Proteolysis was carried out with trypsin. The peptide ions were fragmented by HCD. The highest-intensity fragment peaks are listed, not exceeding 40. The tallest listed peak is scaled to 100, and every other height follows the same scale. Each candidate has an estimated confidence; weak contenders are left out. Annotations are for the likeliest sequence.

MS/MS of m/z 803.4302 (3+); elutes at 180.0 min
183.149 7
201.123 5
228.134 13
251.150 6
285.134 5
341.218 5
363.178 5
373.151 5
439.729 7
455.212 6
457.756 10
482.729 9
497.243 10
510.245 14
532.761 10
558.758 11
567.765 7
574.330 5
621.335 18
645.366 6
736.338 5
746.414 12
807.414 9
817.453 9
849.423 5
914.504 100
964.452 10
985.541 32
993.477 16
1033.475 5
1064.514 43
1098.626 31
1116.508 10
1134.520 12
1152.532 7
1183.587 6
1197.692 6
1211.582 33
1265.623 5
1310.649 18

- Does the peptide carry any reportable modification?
  No modification to report.

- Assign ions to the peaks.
    574.330 y5
  645.366 y6
  746.414 y7
  817.453 y8
  914.504 y9
  457.756 y9++
  985.541 y10
  1098.626 y11
  1197.692 y12
  251.150 b2
  621.335 b6
  807.414 b7
  439.729 b8++
  993.477 b9
  497.243 b9++
  1064.514 b10
  532.761 b10++
  1211.582 b11
  1310.649 b12
  1183.587 a11
  373.151 int. GEW

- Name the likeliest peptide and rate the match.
  HIALGEWADAFVIAPATANTLAR, probability 99%

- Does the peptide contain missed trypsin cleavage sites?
  No missed cleavages.